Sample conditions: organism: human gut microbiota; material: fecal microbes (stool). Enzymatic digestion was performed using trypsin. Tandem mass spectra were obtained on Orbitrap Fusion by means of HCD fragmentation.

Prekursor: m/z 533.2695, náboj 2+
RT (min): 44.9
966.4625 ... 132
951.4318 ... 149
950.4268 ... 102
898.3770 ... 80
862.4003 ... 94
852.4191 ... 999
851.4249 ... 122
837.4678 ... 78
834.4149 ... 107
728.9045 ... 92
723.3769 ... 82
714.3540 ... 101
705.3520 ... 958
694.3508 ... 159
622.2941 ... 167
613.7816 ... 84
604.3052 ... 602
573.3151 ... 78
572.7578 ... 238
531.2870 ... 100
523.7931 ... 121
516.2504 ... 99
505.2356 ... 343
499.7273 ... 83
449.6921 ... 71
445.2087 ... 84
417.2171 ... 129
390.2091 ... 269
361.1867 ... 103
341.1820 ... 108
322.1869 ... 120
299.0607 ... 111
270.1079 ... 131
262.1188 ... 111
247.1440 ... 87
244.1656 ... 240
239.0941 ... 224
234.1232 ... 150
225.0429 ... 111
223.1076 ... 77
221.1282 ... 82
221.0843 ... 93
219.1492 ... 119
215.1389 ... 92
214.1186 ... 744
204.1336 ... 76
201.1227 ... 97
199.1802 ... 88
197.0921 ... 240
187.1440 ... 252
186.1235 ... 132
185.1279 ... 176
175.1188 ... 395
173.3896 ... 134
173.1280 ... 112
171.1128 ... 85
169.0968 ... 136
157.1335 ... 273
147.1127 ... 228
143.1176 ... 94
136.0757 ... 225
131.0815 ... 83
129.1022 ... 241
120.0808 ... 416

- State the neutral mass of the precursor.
  The value is 1064.524 Da, the product of (m/z − 1.00728) and 2.

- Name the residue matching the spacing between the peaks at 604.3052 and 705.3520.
  gap=101.0468; residue=threonine (T); residue mass=101.0477

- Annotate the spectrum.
  852.4191,y7
705.3520,y6
214.1186,b2
604.3052,y5
120.0808,imm F
175.1188,y1
505.2356,y4
390.2091,y3
197.0921,b2-17
234.1232,internal NF-28
186.1235,a2
966.4625,y8
173.1280,internal TV-28
262.1188,internal NF
834.4149,y7-18
361.1867,b3
201.1227,internal TV
445.2087,b4-17

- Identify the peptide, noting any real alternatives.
  VNFTVDNTR (99%)

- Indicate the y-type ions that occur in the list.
  y1, y3, y4, y5, y6, y7 and y8.

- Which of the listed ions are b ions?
  b2 and b3.